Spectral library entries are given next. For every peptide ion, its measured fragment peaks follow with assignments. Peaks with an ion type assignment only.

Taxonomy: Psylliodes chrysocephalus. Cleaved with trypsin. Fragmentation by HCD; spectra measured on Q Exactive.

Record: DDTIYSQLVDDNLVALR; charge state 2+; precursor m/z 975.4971
[136.075, 21] "Imm-Y"
[175.119, 32] "y1"
[185.129, 6] "int(AL)"
[187.144, 8] "int(TI-CO)"
[197.128, 7] "int(TI-H2O)"
[215.139, 9] "int(TI)"
[216.098, 7] "int(SQ)"
[228.135, 7] "int(NL)"
[231.061, 16] "b2"
[242.150, 8] "int(QL)"
[251.102, 7] "int(YS)"
[288.203, 20] "y2"
[304.114, 11] "a3"
[311.173, 11] "int(SQL-H2O)"
[314.098, 66] "b3-H2O"
[329.181, 7] "int(SQL)"
[332.109, 100] "b3"
[359.240, 55] "y3"
[379.161, 9] "int(YSQ)"
[417.200, 12] "a4"
[427.182, 53] "b4-H2O"
[445.193, 38] "b4"
[458.310, 18] "y4"
[492.245, 9] "int(IYSQ)"
[580.261, 6] "a5"
[590.245, 6] "b5-H2O"
[608.254, 15] "b5"
[685.436, 25] "y6"
[695.288, 6] "b6"
[800.465, 26] "y7"
[805.337, 8] "b7-H2O"
[823.352, 7] "b7"
[915.490, 77] "y8"
[918.423, 6] "b8-H2O"
[936.426, 12] "b8"
[1014.558, 95] "y9"
[1127.642, 64] "y10"
[1238.669, 17] "y11-NH3"
[1255.702, 28] "y11"
[1342.729, 88] "y12"
[1488.771, 8] "y13-NH3"
[1505.797, 75] "y13"
Assignment confidence: very strong

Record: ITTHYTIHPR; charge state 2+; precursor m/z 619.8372
[86.097, 26] "Imm-L/I"
[110.071, 48] "Imm-H"
[175.119, 33] "y1"
[187.145, 9] "a2"
[197.129, 12] "b2-H2O"
[215.140, 11] "b2"
[239.112, 30] "int(TH)"
[272.171, 57] "y2"
[301.128, 9] "int(HY)"
[402.176, 9] "int(THY)"
[409.226, 12] "y3"
[425.251, 22] "a4"
[453.246, 7] "b4"
[462.245, 66] "y7^2"
[503.763, 30] "y8-H2O^2"
[512.768, 59] "y8^2"
[522.312, 8] "y4"
[554.282, 8] "y9-H2O^2"
[563.295, 40] "y9^2"
[611.326, 8] "precursor-NH3^2"
[623.362, 65] "y5"
[786.428, 100] "y6"
[923.485, 21] "y7"
[1024.527, 10] "y8"
Assignment confidence: very strong

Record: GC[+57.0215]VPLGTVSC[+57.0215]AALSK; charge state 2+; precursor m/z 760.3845
[129.103, 10] "y1-H2O"
[130.086, 2] "y1-NH3"
[143.118, 5] "int(LG-CO)"
[147.112, 7] "y1"
[171.113, 5] "int(LG)"
[183.149, 29] "int(PL-CO)"
[190.064, 6] "a2"
[197.128, 2] "int(VP)"
[201.123, 2] "int(TV)"
[211.144, 16] "int(PL)"
[218.059, 100] "b2"
[234.145, 11] "y2"
[268.165, 10] "int(PLG)"
[289.131, 2] "a3"
[317.128, 17] "b3"
[347.229, 5] "y3"
[369.211, 7] "int(PLGT)"
[414.181, 2] "b4"
[418.264, 5] "y4"
[468.280, 2] "int(PLGTV)"
[489.297, 4] "y5"
[593.319, 16] "y12-H2O^2"
[602.324, 88] "y12^2"
[651.860, 11] "y13^2"
[736.366, 20] "y7"
[751.871, 2] "precursor-NH3^2"
[835.432, 13] "y8"
[936.484, 9] "y9"
[975.497, 4] "y10-H2O"
[993.501, 48] "y10"
[1106.579, 14] "y11"
[1185.628, 8] "y12-H2O"
[1186.616, 2] "y12-NH3"
[1203.639, 87] "y12"
Assignment confidence: very strong

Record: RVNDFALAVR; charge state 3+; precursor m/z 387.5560
[86.097, 40] "Imm-L/I"
[88.040, 4] "Imm-D"
[112.087, 1] "Imm-R-NH3"
[120.081, 96] "b2-NH3^2"
[143.117, 4] "int(AV-CO)"
[157.133, 9] "int(AL-CO)"
[158.092, 4] "y1-NH3"
[171.112, 5] "int(AV)"
[175.119, 25] "y1"
[185.130, 8] "int(AL)"
[229.657, 7] "y4^2"
[243.129, 2] "b4^2"
[256.174, 4] "b2"
[257.161, 8] "y2-NH3"
[274.187, 11] "y2"
[328.195, 5] "y3-NH3"
[345.224, 51] "y3"
[370.219, 8] "b3"
[441.279, 2] "y4-NH3"
[458.308, 59] "y4"
[468.218, 6] "b4-NH3"
[485.246, 100] "b4"
[529.345, 33] "y5"
[632.315, 27] "b5"
[675.359, 8] "a6"
[703.353, 18] "b6"
Assignment confidence: very strong